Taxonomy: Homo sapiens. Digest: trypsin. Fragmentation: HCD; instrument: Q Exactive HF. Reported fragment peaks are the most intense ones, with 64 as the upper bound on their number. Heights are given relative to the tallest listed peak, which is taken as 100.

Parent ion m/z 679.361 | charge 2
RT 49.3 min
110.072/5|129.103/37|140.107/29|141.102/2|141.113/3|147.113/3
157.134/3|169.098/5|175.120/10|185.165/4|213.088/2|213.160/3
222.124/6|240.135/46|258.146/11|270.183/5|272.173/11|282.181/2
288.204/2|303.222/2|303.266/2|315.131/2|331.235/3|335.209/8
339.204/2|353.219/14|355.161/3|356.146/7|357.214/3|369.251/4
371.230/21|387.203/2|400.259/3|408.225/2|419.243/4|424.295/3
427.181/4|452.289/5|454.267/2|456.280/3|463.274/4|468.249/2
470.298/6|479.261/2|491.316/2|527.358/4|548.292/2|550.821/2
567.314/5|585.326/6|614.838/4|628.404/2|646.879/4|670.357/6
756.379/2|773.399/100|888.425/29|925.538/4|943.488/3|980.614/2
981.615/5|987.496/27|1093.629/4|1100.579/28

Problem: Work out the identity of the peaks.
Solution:
  175.120 y1
  288.204 y2
  419.243 y3
  548.292 y4
  773.399 y6
  387.203 y6^2
  888.425 y7
  987.496 y8
  1100.579 y9
  614.838 y10^2
  258.146 b2
  371.230 b3
  470.298 b4
  585.326 b5
  756.379 y6-NH3
  240.135 b2-H2O
  353.219 b3-H2O
  452.289 b4-H2O
  567.314 b5-H2O
  670.357 parent-H2O^2
  185.165 int. LV-CO
  213.088 int. DP
  213.160 int. LV
  355.161 int. PQE
  456.280 int. KLVD

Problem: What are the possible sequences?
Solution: EKLVDPQEMLR - 99%

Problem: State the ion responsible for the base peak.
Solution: The peak at m/z 773.399 belongs to y6, i.e. the last 6 residues (PQEMLR), charge 1+.

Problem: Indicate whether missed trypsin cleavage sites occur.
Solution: The peptide has 1, after K2.

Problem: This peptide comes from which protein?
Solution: NADPH:adrenodoxin oxidoreductase, mitochondrial (FDXR, P22570), residues 477 to 487.

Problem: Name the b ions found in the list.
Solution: b2, b3, b4 and b5.